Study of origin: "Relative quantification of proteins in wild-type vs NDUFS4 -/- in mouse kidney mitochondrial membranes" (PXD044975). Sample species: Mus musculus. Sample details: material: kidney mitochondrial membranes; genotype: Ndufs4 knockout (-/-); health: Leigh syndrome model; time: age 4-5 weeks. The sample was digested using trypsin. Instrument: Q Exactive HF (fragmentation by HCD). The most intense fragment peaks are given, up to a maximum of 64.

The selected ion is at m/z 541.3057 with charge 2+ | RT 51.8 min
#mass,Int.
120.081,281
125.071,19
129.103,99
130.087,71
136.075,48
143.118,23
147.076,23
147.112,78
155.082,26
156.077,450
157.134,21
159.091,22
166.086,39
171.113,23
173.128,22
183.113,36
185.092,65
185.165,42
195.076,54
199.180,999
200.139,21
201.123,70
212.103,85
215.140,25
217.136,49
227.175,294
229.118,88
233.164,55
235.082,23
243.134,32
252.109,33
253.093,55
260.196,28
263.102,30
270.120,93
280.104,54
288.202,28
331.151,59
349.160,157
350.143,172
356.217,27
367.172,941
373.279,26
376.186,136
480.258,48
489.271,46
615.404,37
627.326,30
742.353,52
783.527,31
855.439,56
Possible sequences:
1) LIIDFIPNH - 99%
Modifications: none
Theoretical neutral mass: 1080.5968 Da
Precursor error: +0.1 ppm
Share of listed intensity explained: 77%
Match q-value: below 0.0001
From protein: Amino acid transporter heavy chain SLC3A1 (Slc3a1, Q91WV7)
Location: 206-214
Specificity: one end was not made by the enzyme
Ions assigned: 120.08 is F immonium, 156.08 is y1, 199.18 is a2, 201.12 is internal-ID-CO, 212.10 is internal-PN, 227.18 is b2, 229.12 is internal-ID, 252.11 is y2-H2O, 253.09 is y2-NH3, 263.10 is internal-DF, 270.12 is y2, 349.16 is y3-H2O, 350.14 is y3-NH3, 367.17 is y3, 376.19 is internal-IDF, 480.26 is y4, 489.27 is internal-IIDF, 627.33 is y5, 742.35 is y6, 855.44 is y7